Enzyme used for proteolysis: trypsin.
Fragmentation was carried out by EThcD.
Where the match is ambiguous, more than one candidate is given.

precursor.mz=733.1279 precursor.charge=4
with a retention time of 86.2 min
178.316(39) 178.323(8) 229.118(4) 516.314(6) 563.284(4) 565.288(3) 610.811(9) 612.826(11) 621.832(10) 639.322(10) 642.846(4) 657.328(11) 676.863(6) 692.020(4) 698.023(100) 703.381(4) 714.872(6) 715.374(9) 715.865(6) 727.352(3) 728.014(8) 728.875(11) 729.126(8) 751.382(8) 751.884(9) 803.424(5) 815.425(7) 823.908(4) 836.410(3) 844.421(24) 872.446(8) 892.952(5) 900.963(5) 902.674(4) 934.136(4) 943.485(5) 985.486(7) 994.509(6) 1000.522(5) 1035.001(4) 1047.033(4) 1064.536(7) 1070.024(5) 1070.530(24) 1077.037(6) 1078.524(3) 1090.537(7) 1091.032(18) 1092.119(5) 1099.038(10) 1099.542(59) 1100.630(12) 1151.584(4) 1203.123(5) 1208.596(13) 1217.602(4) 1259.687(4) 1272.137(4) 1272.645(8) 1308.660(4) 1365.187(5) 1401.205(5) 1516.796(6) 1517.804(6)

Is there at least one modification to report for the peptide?
Yes. On the peptide: oxidation on M15.

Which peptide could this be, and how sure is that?
1) EAGIKEGTEITLWAM[Oxidation]PVQRPYNPNAK - 99%

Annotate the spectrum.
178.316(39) [?] 178.323(8) [?] 229.118(4) [?] 516.314(6) [c5] 563.284(4) [y14(3+)] 565.288(3) [b11(2+)] 610.811(9) [?] 612.826(11) [b12-18(2+)] 621.832(10) [b12(2+)] 639.322(10) [?] 642.846(4) [?] 657.328(11) [?] 676.863(6) [?] 692.020(4) [?] 698.023(100) [?] 703.381(4) [?] 714.872(6) [b13(2+)] 715.374(9) [y18(3+)] 715.865(6) [y12(2+)] 727.352(3) [?] 728.014(8) [?] 728.875(11) [p-17(4+)] 729.126(8) [p-17(4+) iso1] 751.382(8) [y13(2+)] 751.884(9) [y13(2+) iso1] 803.424(5) [c8] 815.425(7) [?] 823.908(4) [b15(2+)] 836.410(3) [z14(2+)] 844.421(24) [y14(2+)] 872.446(8) [?] 892.952(5) [z15(2+)] 900.963(5) [y15(2+)] 902.674(4) [?] 934.136(4) [?] 943.485(5) [z8] 985.486(7) [?] 994.509(6) [c18(2+)] 1000.522(5) [?] 1035.001(4) [?] 1047.033(4) [?] 1064.536(7) [z18(2+)] 1070.024(5) [?] 1070.530(24) [y9-17] 1077.037(6) [?] 1078.524(3) [?] 1090.537(7) [?] 1091.032(18) [?] 1092.119(5) [?] 1099.038(10) [?] 1099.542(59) [?] 1100.630(12) [?] 1151.584(4) [y20(2+)] 1203.123(5) [?] 1208.596(13) [?] 1217.602(4) [?] 1259.687(4) [c12] 1272.137(4) [z22(2+)] 1272.645(8) [z22(2+) iso1] 1308.660(4) [?] 1365.187(5) [?] 1401.205(5) [?] 1516.796(6) [c14] 1517.804(6) [c14 iso1]